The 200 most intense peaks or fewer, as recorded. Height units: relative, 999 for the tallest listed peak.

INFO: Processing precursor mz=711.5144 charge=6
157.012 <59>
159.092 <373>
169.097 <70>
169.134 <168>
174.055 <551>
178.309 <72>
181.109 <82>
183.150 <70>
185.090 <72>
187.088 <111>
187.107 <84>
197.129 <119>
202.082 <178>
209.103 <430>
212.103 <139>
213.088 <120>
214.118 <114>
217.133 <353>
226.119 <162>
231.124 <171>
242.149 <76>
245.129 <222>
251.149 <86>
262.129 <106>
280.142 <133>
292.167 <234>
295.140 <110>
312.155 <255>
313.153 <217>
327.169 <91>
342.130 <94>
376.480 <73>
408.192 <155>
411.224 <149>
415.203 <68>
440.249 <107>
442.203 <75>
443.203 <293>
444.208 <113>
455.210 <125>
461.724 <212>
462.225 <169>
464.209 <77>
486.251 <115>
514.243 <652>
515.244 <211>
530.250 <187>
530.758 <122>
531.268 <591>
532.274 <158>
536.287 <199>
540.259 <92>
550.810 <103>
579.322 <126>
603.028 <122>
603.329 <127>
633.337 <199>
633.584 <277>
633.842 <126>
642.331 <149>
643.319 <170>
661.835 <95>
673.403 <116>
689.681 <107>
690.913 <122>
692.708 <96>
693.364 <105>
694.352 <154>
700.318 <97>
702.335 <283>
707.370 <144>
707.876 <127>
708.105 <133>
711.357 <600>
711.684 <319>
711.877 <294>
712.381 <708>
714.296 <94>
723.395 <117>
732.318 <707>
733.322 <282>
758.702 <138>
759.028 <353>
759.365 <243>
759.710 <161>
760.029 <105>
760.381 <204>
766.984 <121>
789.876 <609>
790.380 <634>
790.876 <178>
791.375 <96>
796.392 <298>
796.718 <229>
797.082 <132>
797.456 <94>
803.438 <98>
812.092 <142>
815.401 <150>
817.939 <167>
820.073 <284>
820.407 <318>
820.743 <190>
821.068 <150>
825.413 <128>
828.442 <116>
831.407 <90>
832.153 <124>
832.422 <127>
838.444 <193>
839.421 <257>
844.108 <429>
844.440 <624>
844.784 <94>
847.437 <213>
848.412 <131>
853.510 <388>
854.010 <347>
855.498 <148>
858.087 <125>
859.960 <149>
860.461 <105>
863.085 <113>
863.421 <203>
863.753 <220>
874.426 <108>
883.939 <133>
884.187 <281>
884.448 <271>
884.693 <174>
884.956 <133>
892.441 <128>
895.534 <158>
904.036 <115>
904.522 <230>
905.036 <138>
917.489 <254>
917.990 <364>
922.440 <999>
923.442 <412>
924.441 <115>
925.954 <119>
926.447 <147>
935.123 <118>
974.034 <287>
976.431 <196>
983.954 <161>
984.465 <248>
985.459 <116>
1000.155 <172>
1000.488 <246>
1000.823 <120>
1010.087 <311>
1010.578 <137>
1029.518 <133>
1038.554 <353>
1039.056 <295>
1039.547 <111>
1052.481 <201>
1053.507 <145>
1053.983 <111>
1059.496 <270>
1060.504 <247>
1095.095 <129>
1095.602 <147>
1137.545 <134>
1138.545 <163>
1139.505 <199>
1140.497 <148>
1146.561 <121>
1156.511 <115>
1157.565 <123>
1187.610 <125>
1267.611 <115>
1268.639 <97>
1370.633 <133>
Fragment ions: 579.322 = y5, 694.352 = y6, 922.440 = y8, 461.724 = y8^2, 1059.496 = y9, 530.250 = y9^2, 1187.610 = y10, 707.370 = y12^2, 983.954 = y16^2, 1052.481 = y17^2, 1137.545 = y19^2, 758.702 = y19^3, 796.392 = y20^3, 820.073 = y21^3, 863.085 = y22^3, 209.103 = b2, 280.142 = b3, 443.203 = b4, 514.243 = b5, 732.318 = b6, 976.431 = b8, 1139.505 = b9, 1267.611 = b10, 789.876 = b13^2, 839.421 = b14^2, 642.331 = y11-17^2, 262.129 = b3-18, 714.296 = b6-18, 181.109 = a2, 486.251 = a5, 242.149 = internal-ALG, 312.155 = internal-PVD, 408.192 = internal-PFY, 411.224 = internal-PVDV, 440.249 = internal-KPVD, 536.287 = internal-PFYK, 633.337 = internal-PFYKP, 159.092 = imm W, 444.208 = b4 13C, 462.225 = y8^2 13C, 515.244 = b5 13C, 707.876 = y12^2 13C, 733.322 = b6 13C, 790.380 = b13^2 13C, 790.876 = b13^2 13C2, 791.375 = b13^2 13C3, 820.407 = y21^3 13C, 820.743 = y21^3 13C2, 863.421 = y22^3 13C, 863.753 = y22^3 13C2, 923.442 = y8 13C, 924.441 = y8 13C2, 1060.504 = y9 13C
Possible identities:
- HAAYAW[+31.9898]PFYKPVDVEALGLHDYC[+57.0215]DIIKHPMDMSTIK (very likely)
Calculated mass: 4263.0268 Da
Mass error: +3.7 ppm
Bond coverage: 21 of 35
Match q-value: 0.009
Source protein: Bromodomain-containing protein 4 (BRD4, O60885)
Residues: 369-404
Neutral mass: 4263.043 Da

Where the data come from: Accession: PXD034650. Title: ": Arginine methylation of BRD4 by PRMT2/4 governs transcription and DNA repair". Sample species: Homo sapiens. Experimental condition: strain: HEK293T; material: Myc-BRD4 immunoprecipitate gel band; genotype: overexpression of Myc-BRD4. Protease: trypsin. Run on Orbitrap Fusion Lumos, fragmented with HCD.